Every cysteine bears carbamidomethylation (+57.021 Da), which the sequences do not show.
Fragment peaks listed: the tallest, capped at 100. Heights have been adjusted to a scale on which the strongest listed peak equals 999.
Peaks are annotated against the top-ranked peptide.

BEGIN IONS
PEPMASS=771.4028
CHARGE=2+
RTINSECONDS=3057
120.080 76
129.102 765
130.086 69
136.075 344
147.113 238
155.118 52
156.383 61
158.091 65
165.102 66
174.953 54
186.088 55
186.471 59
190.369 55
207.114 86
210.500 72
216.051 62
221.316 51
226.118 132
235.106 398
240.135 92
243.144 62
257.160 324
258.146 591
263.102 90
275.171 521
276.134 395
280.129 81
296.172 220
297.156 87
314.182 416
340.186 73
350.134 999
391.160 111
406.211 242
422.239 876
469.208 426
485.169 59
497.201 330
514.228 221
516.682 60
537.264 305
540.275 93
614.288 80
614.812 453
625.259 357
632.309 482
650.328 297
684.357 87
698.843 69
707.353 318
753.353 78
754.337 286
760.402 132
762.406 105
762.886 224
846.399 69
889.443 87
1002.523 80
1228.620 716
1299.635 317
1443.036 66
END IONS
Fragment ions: y1 +K at 147.113; y3 +CV at 406.211; y5 +PE at 632.309; y6 +K at 760.402; y7 +E at 889.443; y8 +L at 1002.523; y10 +PE at 1228.620; y10++ at 614.812; y11++ +A at 650.328; y12++ +N at 707.353; b2 +KN at 243.144; b3 +A at 314.182; b5 +PE at 540.275; y1-H2O at 129.102; y1-NH3 at 130.086; y5-H2O at 614.288; y12-NH3++ at 698.843; b2-NH3 at 226.118; b3-H2O at 296.172; b3-NH3 at 297.156; p-H2O++ at 762.406; p-NH3++ at 762.886; int(PEL) at 340.186
Sequence: KNAPELEKPECVK
Assignment confidence: 99%
Mods: only the fixed ones
Elemental formula: C66H112N18O22S
Backbone bonds with an ion: 9 of 12
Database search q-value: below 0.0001
Precursor neutral mass: 1540.791 Da
Stretches of unproven order: P4-E5, P9-E10, C11-V12

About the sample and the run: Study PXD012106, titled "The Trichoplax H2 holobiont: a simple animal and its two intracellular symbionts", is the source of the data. Sample source (organism): Trichoplax sp. H2. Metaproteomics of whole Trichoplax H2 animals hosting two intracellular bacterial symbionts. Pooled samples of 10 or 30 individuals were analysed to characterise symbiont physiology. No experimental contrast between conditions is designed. Recorded for this sample: material: whole animals. Cleaved with trypsin. For these measurements the instrument was Q Exactive and fragmentation was done by HCD.